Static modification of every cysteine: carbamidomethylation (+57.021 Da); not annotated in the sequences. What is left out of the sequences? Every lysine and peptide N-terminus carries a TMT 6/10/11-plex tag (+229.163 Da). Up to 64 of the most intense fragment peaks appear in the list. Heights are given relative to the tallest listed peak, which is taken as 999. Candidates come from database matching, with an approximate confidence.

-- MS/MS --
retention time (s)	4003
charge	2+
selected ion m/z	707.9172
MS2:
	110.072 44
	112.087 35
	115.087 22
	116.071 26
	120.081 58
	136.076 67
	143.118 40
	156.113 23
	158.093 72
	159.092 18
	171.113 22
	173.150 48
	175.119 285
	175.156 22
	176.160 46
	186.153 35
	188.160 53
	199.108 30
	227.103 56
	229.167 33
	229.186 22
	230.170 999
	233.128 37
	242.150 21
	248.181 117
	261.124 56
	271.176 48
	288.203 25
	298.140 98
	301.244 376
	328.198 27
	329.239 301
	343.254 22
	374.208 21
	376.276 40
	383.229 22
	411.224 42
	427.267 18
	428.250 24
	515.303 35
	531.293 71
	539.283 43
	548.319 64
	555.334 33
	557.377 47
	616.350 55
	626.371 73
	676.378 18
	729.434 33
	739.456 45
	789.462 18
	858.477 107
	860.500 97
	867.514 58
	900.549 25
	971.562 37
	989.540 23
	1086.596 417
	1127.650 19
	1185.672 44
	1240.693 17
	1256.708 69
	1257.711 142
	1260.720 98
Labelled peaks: y1 175.119 | y2 288.203 | y4 548.319 | y5 676.378 | y6 789.462 | y7 860.500 | y8 989.540 | y9 1086.596 | b1 329.239 | b3 555.334 | b4 626.371 | b5 739.456 | b6 867.514 | y1-NH3 158.093 | y2-NH3 271.176 | y4-NH3 531.293 | a1 301.244 | int. PE-CO 199.108 | int. PE 227.103 | int. PY-CO 233.128 | int. LQ 242.150 | int. PY 261.124 | int. PEA 298.140 | int. PYL 374.208 | int. PEAL 411.224 | int. PEALQ 539.283 | R-NH3 immonium 112.087 | Y immonium 136.076 | tag ion 230.170
Possible sequences:
* VPEALQPYLR, probability 99%
Mods: only the fixed ones
Chemical formula: C63[13C]4H108N15[15N]O17
Mass error: +1.1 ppm
Share of listed intensity explained: 70%
Further peaks fit a co-eluting peptide: VGETIEIVGLR (2+, m/z 707.93): b3 515.303 | y5 557.377 | b4 616.350 | b5 729.434 | b6 858.477 | y8 900.549 | b7 971.562 | b9 1127.650

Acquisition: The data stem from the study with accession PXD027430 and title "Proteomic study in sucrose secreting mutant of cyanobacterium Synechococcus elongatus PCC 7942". Material from Synechococcus elongatus PCC 7942 = FACHB-805 was analysed. Proteomic analysis of a Synechococcus elongatus PCC 7942 strain engineered for inducible sucrose secretion, to see how sucrose export changes the proteome. Samples were TMT-labelled and pooled, so the single run holds several conditions mixed together. Experimental condition: strain: PCC 7942. The enzyme used for digestion was trypsin. Instrument = Q Exactive HF.